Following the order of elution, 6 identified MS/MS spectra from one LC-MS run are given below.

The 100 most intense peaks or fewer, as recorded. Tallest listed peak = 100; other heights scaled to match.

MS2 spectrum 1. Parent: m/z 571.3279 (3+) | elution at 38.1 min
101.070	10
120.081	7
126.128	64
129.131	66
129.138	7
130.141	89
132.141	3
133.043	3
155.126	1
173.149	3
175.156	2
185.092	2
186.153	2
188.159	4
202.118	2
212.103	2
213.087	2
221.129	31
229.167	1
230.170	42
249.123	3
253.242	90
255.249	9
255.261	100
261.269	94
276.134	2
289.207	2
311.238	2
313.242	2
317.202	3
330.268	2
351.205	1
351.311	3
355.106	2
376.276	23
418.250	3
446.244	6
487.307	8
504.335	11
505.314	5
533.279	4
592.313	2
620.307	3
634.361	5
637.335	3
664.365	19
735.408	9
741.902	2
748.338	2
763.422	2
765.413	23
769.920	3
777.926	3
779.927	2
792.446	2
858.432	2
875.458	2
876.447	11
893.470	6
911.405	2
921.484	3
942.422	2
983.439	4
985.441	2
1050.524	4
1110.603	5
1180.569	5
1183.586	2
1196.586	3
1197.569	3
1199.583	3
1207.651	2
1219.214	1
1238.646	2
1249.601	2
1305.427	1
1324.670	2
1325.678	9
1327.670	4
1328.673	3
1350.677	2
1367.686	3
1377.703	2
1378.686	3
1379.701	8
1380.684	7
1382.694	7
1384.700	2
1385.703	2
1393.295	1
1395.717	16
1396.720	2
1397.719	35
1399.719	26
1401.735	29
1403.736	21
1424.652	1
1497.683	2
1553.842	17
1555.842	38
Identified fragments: y1+ = 376.276; y2+ = 505.314; y3+ = 634.361; y4+ = 735.408; b1+ = 317.202; b2+ = 446.244; b3+ = 533.279; b4+ = 620.307; b7+ = 1207.651; y2-H2O+ = 487.307; a1+ = 289.207; a2+ = 418.250; a4+ = 592.313; intact tag = 230.170; reporter ion = 126.128; reporter ion = 129.131; reporter ion = 129.138; reporter ion = 130.141
Peptide matches: {"(tmt)-SESSK(tmt)TEEK(tmt)": "fairly confident, 90%"}
Modified residues: a TMT 6/10/11-plex tag on the N-terminus, a TMT 6/10/11-plex tag on K5 and a TMT 6/10/11-plex tag on K9
Monoisotopic mass: 1710.9608 Da
Bond coverage: 8 of 8
Protein: 5'-AMP-activated protein kinase subunit beta-1 (MGAL_10B085667, A0A8B6BQ82)
Species: Mytilus galloprovincialis
Precursor neutral mass: 1710.962 Da

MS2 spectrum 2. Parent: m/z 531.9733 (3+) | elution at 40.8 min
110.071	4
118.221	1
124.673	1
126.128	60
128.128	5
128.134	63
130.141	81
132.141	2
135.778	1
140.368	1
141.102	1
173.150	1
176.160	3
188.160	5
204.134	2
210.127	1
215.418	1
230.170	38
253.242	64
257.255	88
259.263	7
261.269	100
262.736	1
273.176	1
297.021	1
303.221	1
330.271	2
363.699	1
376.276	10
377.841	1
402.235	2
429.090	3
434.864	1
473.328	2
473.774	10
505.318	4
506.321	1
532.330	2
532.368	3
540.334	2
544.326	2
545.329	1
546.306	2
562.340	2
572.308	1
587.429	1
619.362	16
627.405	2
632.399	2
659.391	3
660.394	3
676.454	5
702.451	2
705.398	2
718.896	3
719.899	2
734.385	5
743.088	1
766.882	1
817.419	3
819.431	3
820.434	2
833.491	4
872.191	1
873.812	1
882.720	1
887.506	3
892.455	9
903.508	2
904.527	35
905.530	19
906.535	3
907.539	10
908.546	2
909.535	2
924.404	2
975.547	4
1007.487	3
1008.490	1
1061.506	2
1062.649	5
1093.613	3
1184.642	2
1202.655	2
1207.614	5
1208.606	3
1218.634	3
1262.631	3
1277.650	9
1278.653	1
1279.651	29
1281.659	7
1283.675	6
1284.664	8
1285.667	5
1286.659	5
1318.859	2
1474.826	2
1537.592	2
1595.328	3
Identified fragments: y1+ = 376.276; y2+ = 505.318; y3+ = 562.340; y4+ = 619.362; y5+ = 734.385; y7+ = 892.455; y8+ = 1007.487; b1+ = 587.429; b2+ = 702.451; b5+ = 975.547; b8+ = 1218.634; y3-H2O+ = 544.326; y6-H2O+ = 817.419; intact tag = 230.170; reporter ion = 126.128; reporter ion = 128.128; reporter ion = 128.134; reporter ion = 130.141; y2+ isotope = 506.321; y3-H2O+ isotope = 545.329; y8+ isotope = 1008.490
Peptide matches: {"(tmt)-K(tmt)DGTDGGEK(tmt)": "fairly confident, 90%"}
Modified residues: a TMT 6/10/11-plex tag on the N-terminus, a TMT 6/10/11-plex tag on K1 and a TMT 6/10/11-plex tag on K9
Monoisotopic mass: 1592.8978 Da
Bond coverage: 7 of 8
Protein: E2 NEDD8-conjugating enzyme (MGAL_10B077453, A0A8B6CLG9)
Species: Mytilus galloprovincialis
Precursor neutral mass: 1592.898 Da

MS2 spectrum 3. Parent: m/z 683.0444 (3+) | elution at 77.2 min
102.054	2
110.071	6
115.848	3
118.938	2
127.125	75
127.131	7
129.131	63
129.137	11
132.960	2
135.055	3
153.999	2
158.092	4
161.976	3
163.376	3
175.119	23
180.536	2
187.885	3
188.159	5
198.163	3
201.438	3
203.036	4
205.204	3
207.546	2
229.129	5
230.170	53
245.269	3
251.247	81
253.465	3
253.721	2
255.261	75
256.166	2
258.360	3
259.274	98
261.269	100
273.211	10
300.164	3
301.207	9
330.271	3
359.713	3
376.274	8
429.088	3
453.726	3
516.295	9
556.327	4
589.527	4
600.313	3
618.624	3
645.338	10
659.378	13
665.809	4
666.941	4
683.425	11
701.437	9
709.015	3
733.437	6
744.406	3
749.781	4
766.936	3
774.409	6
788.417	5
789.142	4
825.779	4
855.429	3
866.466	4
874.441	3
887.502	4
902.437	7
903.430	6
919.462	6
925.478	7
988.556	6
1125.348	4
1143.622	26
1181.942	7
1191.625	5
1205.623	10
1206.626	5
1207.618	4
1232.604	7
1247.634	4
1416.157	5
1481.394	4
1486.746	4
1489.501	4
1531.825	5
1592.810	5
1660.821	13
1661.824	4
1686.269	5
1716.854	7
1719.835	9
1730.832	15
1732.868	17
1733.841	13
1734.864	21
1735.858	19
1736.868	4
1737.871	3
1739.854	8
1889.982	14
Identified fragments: y1+ = 175.119; y7+ = 659.378; y8+ = 788.417; y12+ = 1531.825; b1+ = 301.207; b3+ = 516.295; b4+ = 645.338; b6+ = 902.437; y1-NH3+ = 158.092; y2-NH3+ = 229.129; y3-NH3+ = 300.164; a1+ = 273.211; a6+ = 874.441; imm. E = 102.054; intact tag = 230.170; reporter ion = 127.125; reporter ion = 127.131; reporter ion = 129.131; reporter ion = 129.137
Peptide matches: {"(tmt)-ASQEQEK(tmt)ESALAAAR": "fairly confident, 90%"}
Modified residues: a TMT 6/10/11-plex tag on the N-terminus and a TMT 6/10/11-plex tag on K7
Monoisotopic mass: 2046.1111 Da
Bond coverage: 7 of 14
Protein: eIF4G (A0A140D2S1)
Species: Mytilus galloprovincialis
Precursor neutral mass: 2046.111 Da

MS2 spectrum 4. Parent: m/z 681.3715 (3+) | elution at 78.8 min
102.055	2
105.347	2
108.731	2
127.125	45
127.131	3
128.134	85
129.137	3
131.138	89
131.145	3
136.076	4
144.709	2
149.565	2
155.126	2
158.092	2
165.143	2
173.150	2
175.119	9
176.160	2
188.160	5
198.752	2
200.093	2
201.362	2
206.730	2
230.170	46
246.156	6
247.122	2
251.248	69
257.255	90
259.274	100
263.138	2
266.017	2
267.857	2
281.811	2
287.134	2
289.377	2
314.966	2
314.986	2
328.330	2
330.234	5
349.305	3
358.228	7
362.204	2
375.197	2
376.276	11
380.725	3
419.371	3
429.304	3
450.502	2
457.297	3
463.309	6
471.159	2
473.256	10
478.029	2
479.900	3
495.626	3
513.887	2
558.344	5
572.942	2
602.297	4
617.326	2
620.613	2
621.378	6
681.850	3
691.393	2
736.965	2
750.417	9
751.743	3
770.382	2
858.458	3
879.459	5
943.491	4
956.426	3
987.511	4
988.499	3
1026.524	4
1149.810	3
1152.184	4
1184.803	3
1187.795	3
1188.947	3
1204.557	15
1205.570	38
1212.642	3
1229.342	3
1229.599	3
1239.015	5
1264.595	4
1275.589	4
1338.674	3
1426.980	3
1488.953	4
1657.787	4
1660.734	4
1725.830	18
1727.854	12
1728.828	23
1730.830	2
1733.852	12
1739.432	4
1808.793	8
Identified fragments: y1+ = 376.276; y2+ = 463.309; y4+ = 621.378; y5+ = 750.417; y6+ = 879.459; y7+ = 1026.524; b1+ = 358.228; b2+ = 473.256; b3+ = 602.297; a1+ = 330.234; imm. E = 102.055; intact tag = 230.170; reporter ion = 127.125; reporter ion = 127.131; reporter ion = 128.134; reporter ion = 129.137; reporter ion = 131.138; reporter ion = 131.145
Peptide matches: {"(tmt)-QDEGK(tmt)FEEASSK(tmt)": "fairly confident, 90%"}
Modified residues: a TMT 6/10/11-plex tag on the N-terminus, a TMT 6/10/11-plex tag on K5 and a TMT 6/10/11-plex tag on K12
Monoisotopic mass: 2041.0936 Da
Bond coverage: 9 of 11
Protein: Uncharacterized protein (MGAL_10B005827, A0A8B6F6R8)
Species: Mytilus galloprovincialis
Precursor neutral mass: 2041.093 Da

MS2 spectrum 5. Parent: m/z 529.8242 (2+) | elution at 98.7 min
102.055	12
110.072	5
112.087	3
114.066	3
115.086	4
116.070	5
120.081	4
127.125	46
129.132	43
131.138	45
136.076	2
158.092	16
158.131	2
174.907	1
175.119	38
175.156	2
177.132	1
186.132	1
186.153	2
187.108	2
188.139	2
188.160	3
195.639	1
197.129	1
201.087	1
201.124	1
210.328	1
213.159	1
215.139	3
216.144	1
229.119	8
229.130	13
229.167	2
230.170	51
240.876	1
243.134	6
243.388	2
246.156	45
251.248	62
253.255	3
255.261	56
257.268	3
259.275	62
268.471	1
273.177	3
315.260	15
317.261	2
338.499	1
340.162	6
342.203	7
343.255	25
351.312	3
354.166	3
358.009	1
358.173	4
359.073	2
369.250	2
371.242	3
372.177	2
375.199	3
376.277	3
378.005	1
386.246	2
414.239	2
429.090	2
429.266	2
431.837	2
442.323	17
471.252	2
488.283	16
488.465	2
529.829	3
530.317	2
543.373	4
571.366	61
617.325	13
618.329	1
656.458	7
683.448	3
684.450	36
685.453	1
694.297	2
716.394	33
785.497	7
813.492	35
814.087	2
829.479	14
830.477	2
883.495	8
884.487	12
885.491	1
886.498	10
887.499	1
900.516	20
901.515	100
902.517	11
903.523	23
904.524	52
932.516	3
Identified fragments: y1+ = 175.119; y2+ = 246.156; y3+ = 375.199; y4+ = 488.283; y5+ = 617.325; y6+ = 716.394; b1+ = 343.255; b2+ = 442.323; b3+ = 571.366; b4+ = 684.450; b5+ = 813.492; y1-NH3+ = 158.092; y2-NH3+ = 229.130; y3-NH3+ = 358.173; y4-NH3+ = 471.252; a1+ = 315.260; a3+ = 543.373; a4+ = 656.458; a5+ = 785.497; int(VEL) = 342.203; int(ELE-H2O) = 354.166; int(ELE) = 372.177; imm. E = 102.055; imm. R-NH3 = 112.087; intact tag = 230.170; reporter ion = 127.125; reporter ion = 129.132; reporter ion = 131.138; y5+ isotope = 618.329; b4+ isotope = 685.453
Peptide matches: {"(tmt)-IVELEAR": "confident, 99%"}
Modified residues: a TMT 6/10/11-plex tag on the N-terminus
Monoisotopic mass: 1057.6334 Da
Bond coverage: 6 of 6
Protein: Coiled-coil domain-containing protein 170 (MGAL_10B083858, A0A8B6BSQ3)
Species: Mytilus galloprovincialis
Precursor neutral mass: 1057.634 Da

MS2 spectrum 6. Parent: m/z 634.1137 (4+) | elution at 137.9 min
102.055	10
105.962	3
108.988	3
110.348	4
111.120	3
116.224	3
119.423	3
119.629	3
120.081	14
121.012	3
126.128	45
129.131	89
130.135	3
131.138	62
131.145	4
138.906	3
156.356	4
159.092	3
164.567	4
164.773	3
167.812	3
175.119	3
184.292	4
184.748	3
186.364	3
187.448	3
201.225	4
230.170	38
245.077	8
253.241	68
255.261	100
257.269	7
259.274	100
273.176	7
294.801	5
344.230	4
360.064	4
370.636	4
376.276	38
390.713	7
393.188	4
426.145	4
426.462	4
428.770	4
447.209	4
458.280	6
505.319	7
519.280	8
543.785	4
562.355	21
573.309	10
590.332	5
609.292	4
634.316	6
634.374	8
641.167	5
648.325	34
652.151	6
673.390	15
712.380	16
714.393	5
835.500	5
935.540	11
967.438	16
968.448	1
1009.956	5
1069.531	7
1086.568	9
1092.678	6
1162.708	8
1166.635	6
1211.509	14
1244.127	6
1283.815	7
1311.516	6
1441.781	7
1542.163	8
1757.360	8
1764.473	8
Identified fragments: y1+ = 376.276; y2+ = 505.319; y5+ = 1092.678; b2+ = 458.280; b3+ = 573.309; b7+ = 1086.568; b7++ = 543.785; b10+ = 1441.781; b4-NH3+ = 712.380; b7-NH3+ = 1069.531; imm. E = 102.055; intact tag = 230.170; reporter ion = 126.128; reporter ion = 129.131; reporter ion = 130.135; reporter ion = 131.138; reporter ion = 131.145
Peptide matches: {"(tmt)-EVDRLEDELLTEK(tmt)EK(tmt)": "fairly confident, 90%"}
Modified residues: a TMT 6/10/11-plex tag on the N-terminus, a TMT 6/10/11-plex tag on K13 and a TMT 6/10/11-plex tag on K15
Monoisotopic mass: 2532.4255 Da
Bond coverage: 6 of 14
Precursor neutral mass: 2532.426 Da

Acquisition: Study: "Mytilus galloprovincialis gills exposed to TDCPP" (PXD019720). Species: Mytilus galloprovincialis. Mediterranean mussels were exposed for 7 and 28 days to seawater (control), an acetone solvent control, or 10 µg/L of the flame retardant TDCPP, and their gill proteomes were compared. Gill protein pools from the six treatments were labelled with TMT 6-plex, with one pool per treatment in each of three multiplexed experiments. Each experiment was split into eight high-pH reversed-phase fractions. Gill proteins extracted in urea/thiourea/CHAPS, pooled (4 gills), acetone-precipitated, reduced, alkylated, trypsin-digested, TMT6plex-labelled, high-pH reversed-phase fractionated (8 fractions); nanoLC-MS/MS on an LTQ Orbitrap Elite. Recorded for this sample: run type: fraction series; material: gills; mixed conditions: control, solvent control (acetone) and TDCPP 10 µg/L at 7 and 28 days; extract: high pH reversed-phase peptide fraction; fraction: fraction 3. Proteolytic enzyme: trypsin. The mass spectrometer was LTQ Orbitrap Elite.